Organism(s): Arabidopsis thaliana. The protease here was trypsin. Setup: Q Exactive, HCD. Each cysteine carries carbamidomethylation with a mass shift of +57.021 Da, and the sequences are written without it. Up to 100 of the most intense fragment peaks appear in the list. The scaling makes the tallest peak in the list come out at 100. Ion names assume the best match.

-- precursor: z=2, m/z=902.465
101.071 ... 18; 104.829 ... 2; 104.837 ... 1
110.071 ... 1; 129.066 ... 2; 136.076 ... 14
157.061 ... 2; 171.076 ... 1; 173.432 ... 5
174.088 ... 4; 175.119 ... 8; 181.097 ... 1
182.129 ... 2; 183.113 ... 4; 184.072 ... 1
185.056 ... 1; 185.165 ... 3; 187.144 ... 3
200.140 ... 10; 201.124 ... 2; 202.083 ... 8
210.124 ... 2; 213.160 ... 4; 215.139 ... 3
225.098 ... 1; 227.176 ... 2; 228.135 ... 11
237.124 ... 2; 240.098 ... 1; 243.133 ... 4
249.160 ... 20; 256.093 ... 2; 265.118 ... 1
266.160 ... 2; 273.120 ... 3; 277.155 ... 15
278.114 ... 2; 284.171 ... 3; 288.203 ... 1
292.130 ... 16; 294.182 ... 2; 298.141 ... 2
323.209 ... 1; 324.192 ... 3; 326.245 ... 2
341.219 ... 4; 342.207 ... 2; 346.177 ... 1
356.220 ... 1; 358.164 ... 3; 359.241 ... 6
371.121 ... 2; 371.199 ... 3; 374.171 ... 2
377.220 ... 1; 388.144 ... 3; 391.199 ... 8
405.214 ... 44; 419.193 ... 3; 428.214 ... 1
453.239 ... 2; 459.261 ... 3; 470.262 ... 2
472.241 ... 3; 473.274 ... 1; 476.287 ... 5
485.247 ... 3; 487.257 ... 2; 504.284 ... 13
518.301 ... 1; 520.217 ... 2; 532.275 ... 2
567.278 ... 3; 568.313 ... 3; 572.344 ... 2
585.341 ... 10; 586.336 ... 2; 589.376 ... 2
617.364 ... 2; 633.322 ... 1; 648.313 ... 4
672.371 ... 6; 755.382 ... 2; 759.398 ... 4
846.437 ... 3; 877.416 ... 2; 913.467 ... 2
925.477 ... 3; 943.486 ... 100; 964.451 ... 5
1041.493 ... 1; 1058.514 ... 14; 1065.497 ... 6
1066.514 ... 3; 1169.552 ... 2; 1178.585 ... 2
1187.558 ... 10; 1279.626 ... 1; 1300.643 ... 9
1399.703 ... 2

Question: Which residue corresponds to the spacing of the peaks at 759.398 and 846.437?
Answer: The match is serine (S): gap 87.039, residue mass 87.032.

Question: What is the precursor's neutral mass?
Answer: Evaluating 2 × (m/z − 1.00728) gives 1802.915 Da.

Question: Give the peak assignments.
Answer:
  175.119 y1
  288.203 y2
  359.241 y3
  585.341 y5
  672.371 y6
  759.398 y7
  846.437 y8
  943.486 y9
  1058.514 y10
  1187.558 y11
  1300.643 y12
  1399.703 y13
  277.155 b2
  405.214 b3
  504.284 b4
  617.364 b5
  568.313 y5-NH3
  925.477 y9-H2O
  1041.493 y10-NH3
  1169.552 y11-H2O
  755.382 y14-H2O(2+)
  487.257 b4-NH3
  249.160 a2
  377.220 a3
  476.287 a4
  589.376 a5
  185.165 VL-CO internal
  200.140 QV-CO internal
  213.160 VL internal
  215.139 LE-CO internal
  228.135 QV internal
  243.133 LE internal
  292.130 YQ internal
  298.141 PEA internal
  341.219 QVL internal
  358.164 LED internal
  391.199 YQV internal
  470.262 QVLE internal
  101.071 immonium Q
  136.076 immonium Y

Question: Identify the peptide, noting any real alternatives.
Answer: LYQVLEDPSSSPEAIR - 99%